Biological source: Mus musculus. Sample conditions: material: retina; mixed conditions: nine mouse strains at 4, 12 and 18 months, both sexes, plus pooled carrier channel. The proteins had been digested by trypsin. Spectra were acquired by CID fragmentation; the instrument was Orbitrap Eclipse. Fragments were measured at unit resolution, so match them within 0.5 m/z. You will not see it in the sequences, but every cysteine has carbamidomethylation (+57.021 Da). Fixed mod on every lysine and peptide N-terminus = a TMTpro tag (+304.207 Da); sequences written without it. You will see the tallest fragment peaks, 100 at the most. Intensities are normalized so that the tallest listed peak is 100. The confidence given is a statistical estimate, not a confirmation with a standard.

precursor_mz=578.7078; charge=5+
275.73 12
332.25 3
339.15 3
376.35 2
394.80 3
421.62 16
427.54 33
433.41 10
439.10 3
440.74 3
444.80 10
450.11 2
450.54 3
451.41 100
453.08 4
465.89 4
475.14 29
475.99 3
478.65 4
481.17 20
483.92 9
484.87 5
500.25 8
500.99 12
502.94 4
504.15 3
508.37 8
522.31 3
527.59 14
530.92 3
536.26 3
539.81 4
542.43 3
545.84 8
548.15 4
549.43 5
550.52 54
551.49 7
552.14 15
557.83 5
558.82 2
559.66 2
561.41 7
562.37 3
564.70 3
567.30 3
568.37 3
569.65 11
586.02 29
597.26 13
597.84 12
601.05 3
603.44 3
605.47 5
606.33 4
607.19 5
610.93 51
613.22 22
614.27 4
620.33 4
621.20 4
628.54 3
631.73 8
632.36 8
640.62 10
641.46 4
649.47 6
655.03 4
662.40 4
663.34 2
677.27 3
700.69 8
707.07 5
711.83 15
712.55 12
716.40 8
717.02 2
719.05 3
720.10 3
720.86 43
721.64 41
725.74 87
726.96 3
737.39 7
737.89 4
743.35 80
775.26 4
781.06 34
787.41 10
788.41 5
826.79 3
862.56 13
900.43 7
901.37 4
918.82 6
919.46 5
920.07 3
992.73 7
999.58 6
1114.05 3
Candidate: AAHVFFTDSCPDALFNELVK (0.99)
PTMs: only the fixed ones; Calculated monoisotopic mass: 2888.5028 Da; Bonds covered: 7 of 19; Organism: Mus musculus
Ion assignments: 451.41 [y1], 725.74 [y10^2+], 550.52 [y2], 720.86 [b10^2+], 711.83 [b10-H2O^2+], 527.59 [y6^2+], 597.26 [b8^2+], 862.56 [b13^2+], 275.73 [y2^2+], 433.41 [y1-H2O], 551.49 [y2 13C], 376.35 [b1]